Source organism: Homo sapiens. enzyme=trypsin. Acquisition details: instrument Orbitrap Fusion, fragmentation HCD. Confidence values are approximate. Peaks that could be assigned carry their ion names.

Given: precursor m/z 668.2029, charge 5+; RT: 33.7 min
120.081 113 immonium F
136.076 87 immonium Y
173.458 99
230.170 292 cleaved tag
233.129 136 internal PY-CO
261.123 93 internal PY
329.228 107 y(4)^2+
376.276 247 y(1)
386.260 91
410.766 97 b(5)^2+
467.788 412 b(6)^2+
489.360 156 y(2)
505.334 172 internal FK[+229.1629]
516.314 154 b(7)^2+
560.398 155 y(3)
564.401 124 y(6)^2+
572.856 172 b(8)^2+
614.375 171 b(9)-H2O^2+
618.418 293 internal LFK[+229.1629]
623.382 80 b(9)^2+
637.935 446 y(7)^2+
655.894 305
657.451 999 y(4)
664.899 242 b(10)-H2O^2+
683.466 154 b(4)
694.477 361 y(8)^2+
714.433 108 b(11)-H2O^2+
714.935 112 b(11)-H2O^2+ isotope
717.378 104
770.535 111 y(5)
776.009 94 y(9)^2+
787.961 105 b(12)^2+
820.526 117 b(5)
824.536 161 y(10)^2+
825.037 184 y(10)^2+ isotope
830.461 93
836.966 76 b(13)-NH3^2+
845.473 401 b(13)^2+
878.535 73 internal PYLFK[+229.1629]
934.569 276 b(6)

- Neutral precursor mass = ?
  M = (m/z − 1.00728) × 5 = 3335.978 Da.

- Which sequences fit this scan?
  [+229.1629]-LILNHNPLTTVEDPYLFK[+229.1629]LPALK[+229.1629] (99%)